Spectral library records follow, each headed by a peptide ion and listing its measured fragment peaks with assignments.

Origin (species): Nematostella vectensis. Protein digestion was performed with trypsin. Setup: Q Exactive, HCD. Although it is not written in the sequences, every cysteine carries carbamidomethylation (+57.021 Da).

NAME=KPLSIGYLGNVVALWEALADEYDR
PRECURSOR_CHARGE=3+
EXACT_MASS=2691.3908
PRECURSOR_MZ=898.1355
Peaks
[188.385, 4]
[192.036, 4]
[211.144, 4] (int PL)
[211.995, 4]
[226.118, 4]
[244.130, 4]
[252.837, 9]
[252.859, 4]
[261.124, 4]
[316.128, 18] (int WE)
[346.416, 4]
[370.140, 4]
[387.166, 17] (int WEA)
[390.135, 4]
[427.221, 18]
[453.208, 23] (y3)
[500.255, 6]
[515.277, 5]
[522.297, 5] (b10 2+)
[557.825, 8]
[561.286, 7]
[562.826, 6] (b11-H2O 2+)
[571.827, 27] (b11 2+)
[582.254, 43] (y4)
[605.819, 5]
[607.355, 6]
[631.346, 6] (int PLSIGY)
[648.378, 7] (b13-NH3 2+)
[656.882, 8] (b13 2+)
[663.894, 5]
[697.278, 81] (y5)
[759.445, 8] (b7)
[768.316, 100] (y6)
[769.309, 32]
[806.463, 7] (b15 2+)
[871.485, 5]
[881.397, 53] (y7)
[952.434, 86] (y8)
[973.513, 6]
[1014.553, 5]
[1043.579, 28] (b10)
[1062.612, 5]
[1081.481, 77] (y9)
[1091.576, 7]
[1114.624, 21]
[1142.658, 22] (b11)
[1184.668, 9]
[1210.628, 9]
[1227.703, 7]
[1241.729, 15] (b12)
[1267.555, 75] (y10)
[1312.763, 22] (b13)
[1380.642, 21] (y11)
[1425.851, 35] (b14)
[1427.865, 8]
[1451.675, 27] (y12)
//
Certainty: very high, 99%

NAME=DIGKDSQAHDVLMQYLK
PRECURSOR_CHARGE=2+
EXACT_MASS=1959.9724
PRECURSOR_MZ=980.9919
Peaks
[136.076, 25] (imm. Y)
[147.113, 59] (y1)
[175.119, 16]
[186.124, 100] (int GK)
[201.123, 72] (a2)
[229.119, 26] (b2)
[260.107, 19] (int MQ)
[260.197, 57] (y2)
[373.190, 14] (int LMQ)
[414.234, 17] (b4)
[423.260, 78] (y3)
[511.251, 20] (b5-H2O)
[529.262, 63] (b5)
[534.304, 20]
[551.318, 46] (y4)
[583.776, 19] (b11 2+)
[587.279, 16]
[616.296, 19] (b6)
[640.318, 30] (b12 2+)
[656.313, 15]
[682.361, 62] (y5)
[705.836, 25] (b13 2+)
[714.351, 21]
[724.337, 21]
[744.355, 23] (b7)
[769.866, 48] (b14 2+)
[770.367, 56] (b14 2+ isotope)
[774.379, 18] (y13 2+)
[793.887, 16]
[795.449, 39] (y6)
[815.391, 21] (b8)
[837.404, 32]
[838.425, 22] (y14 2+)
[838.920, 28] (y14 2+ isotope)
[851.399, 47] (b15 2+)
[866.937, 74] (y15 2+)
[894.517, 36] (y7)
[899.432, 15] (b16-NH3 2+)
[907.940, 39] (b16 2+)
[923.480, 75] (y16 2+)
[928.477, 13]
[929.475, 22]
[941.481, 19]
[949.985, 65]
[952.448, 40] (b9)
[963.469, 14]
[971.984, 48] (parent-H2O 2+)
[972.483, 94] (parent-NH3 2+)
[1009.537, 42] (y8)
[1067.478, 33] (b10)
[1146.599, 63] (y9)
[1166.540, 33] (b11)
[1217.634, 53] (y10)
[1279.620, 38] (b12)
[1280.642, 23]
[1307.627, 13]
[1328.636, 14]
[1410.667, 35] (b13)
[1432.733, 44] (y12)
[1445.693, 18]
[1538.732, 25] (b14)
[1539.716, 24]
[1547.751, 46] (y13)
[1702.785, 22]
//
Certainty: very high, 99%

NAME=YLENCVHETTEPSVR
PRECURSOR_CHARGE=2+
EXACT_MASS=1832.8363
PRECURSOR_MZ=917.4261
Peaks
[136.076, 22] (imm. Y)
[140.047, 5]
[147.113, 7]
[175.119, 30] (y1)
[244.092, 3] (int EN)
[249.160, 39] (a2)
[266.078, 9]
[274.187, 4] (y2)
[275.081, 3] (int NC)
[277.155, 26] (b2)
[284.089, 4]
[307.104, 3]
[316.114, 4]
[361.214, 3] (y3)
[404.123, 3] (int ENC)
[406.197, 9] (b3)
[441.245, 8] (y4-NH3)
[445.246, 3]
[458.272, 100] (y4)
[519.254, 3] (y9-H2O 2+)
[520.238, 8] (b4)
[528.258, 12] (y9 2+)
[537.271, 4]
[574.293, 3]
[587.313, 11] (y5)
[602.362, 8]
[640.258, 3]
[645.332, 19]
[657.806, 3] (y11 2+)
[658.310, 4] (y11 2+ isotope)
[680.272, 9] (b5)
[688.362, 18] (y6)
[706.323, 3] (y12-NH3 2+)
[714.826, 21] (y12 2+)
[715.329, 21] (y12 2+ isotope)
[727.375, 3]
[770.344, 15] (y13-H2O 2+)
[770.833, 14] (y13-NH3 2+)
[779.351, 24]
[789.411, 41] (y7)
[802.437, 15]
[803.228, 3]
[808.953, 11]
[835.901, 11] (y14 2+)
[841.378, 4]
[844.468, 32]
[857.455, 8]
[865.962, 13]
[888.406, 8]
[900.441, 18] (y8-H2O)
[901.432, 5] (y8-NH3)
[908.417, 21] (parent-H2O 2+)
[908.922, 35] (parent-NH3 2+)
[1045.446, 14] (b8)
[1055.511, 90] (y9)
[1147.492, 4]
[1154.582, 25] (y10)
[1314.608, 15] (y11)
[1358.575, 9] (b11-H2O)
[1359.542, 3] (b11-NH3)
[1376.583, 18] (b11)
[1428.658, 4] (y12)
[1429.664, 9]
[1557.689, 9] (y13)
//
Certainty: very high, 99%

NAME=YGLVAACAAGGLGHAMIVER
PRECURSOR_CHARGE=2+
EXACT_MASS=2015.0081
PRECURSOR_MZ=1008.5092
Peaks
[175.119, 45] (y1)
[197.128, 15]
[202.082, 14]
[221.091, 26] (b2)
[234.145, 16]
[243.108, 14]
[273.119, 40]
[289.158, 19]
[304.162, 20] (y2)
[325.187, 17]
[334.176, 73] (b3)
[341.218, 15] (int GLVA)
[372.186, 23]
[403.230, 34] (y3)
[405.210, 14]
[405.252, 13] (a4)
[433.244, 13] (b4)
[457.239, 14]
[459.260, 16]
[473.284, 18]
[504.282, 13] (b5)
[516.314, 16] (y4)
[519.292, 18]
[528.277, 17]
[530.296, 12]
[575.322, 21] (b6)
[647.356, 20] (y5)
[688.372, 47]
[715.408, 21]
[718.390, 23] (y6)
[721.356, 19] (y14 2+)
[756.867, 22] (y15 2+)
[767.414, 14]
[767.920, 15]
[792.397, 35] (y16 2+)
[803.404, 53]
[806.388, 14] (b8)
[841.927, 18] (y17 2+)
[855.449, 27] (y7)
[912.471, 60] (y8)
[916.483, 100]
[941.508, 49]
[973.468, 22]
[973.795, 13]
[999.493, 15]
[1000.006, 22] (parent-NH3 2+)
[1000.493, 23]
[1015.549, 88]
[1025.558, 16] (y9)
[1082.568, 28] (y10)
[1114.621, 92]
[1139.597, 89] (y11)
[1210.637, 81] (y12)
[1213.692, 25]
[1281.673, 62] (y13)
[1282.659, 28]
[1373.711, 39]
[1441.706, 78] (y14)
[1443.723, 14]
[1488.747, 39]
[1512.737, 50] (y15)
[1559.781, 23]
[1583.777, 65] (y16)
[1673.836, 22]
//
Certainty: very high, 99%

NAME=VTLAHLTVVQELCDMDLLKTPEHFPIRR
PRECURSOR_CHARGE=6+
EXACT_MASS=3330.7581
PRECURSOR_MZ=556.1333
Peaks
[230.060, 8]
[240.098, 5] (int QE-H2O)
[241.082, 15]
[247.075, 7] (int DM)
[258.108, 15] (int QE)
[258.145, 51]
[276.065, 25] (int CD)
[308.161, 7]
[344.717, 6] (y5 2+)
[359.716, 5] (b7-H2O 2+)
[362.102, 13] (int DMD)
[371.233, 21]
[389.149, 5] (int LCD)
[407.107, 7] (int CDM)
[409.251, 10] (b8-H2O 2+)
[413.245, 17] (y6 2+)
[418.256, 13] (b8 2+)
[427.776, 6]
[453.790, 7]
[467.791, 7] (b9 2+)
[475.186, 7] (int DMDL)
[502.967, 6] (y12 3+)
[522.133, 17] (int CDMD)
[522.304, 6] (b5)
[526.293, 28] (y8 2+)
[531.820, 7] (b10 2+)
[536.315, 5]
[541.358, 15] (y4)
[541.644, 10]
[576.817, 34] (y9 2+)
[584.991, 20] (y14 3+)
[617.377, 9] (b6-H2O)
[623.333, 31] (y15 3+)
[635.216, 6]
[635.388, 16] (b6)
[637.372, 6]
[640.864, 50] (y10 2+)
[644.410, 5]
[670.677, 8]
[671.003, 19]
[676.677, 88] (y16 3+)
[688.419, 6] (y5)
[697.406, 40] (y11 2+)
[714.368, 8] (y17 3+)
[714.706, 13] (y17 3+ isotope)
[718.424, 21] (b7-H2O)
[734.445, 5]
[736.436, 24] (b7)
[741.461, 100]
[751.384, 5]
[751.714, 8]
[753.948, 38] (y12 2+)
[788.387, 7]
[794.395, 8]
[802.954, 6] (y13-NH3 2+)
[811.462, 40] (y13 2+)
[817.494, 39] (b8-H2O)
[835.503, 57] (b8)
[854.547, 15]
[876.979, 23] (y14 2+)
[934.547, 24]
[934.996, 15]
[1014.507, 10] (y16 2+)
[1062.633, 6] (b10)
//
Certainty: very high, 99%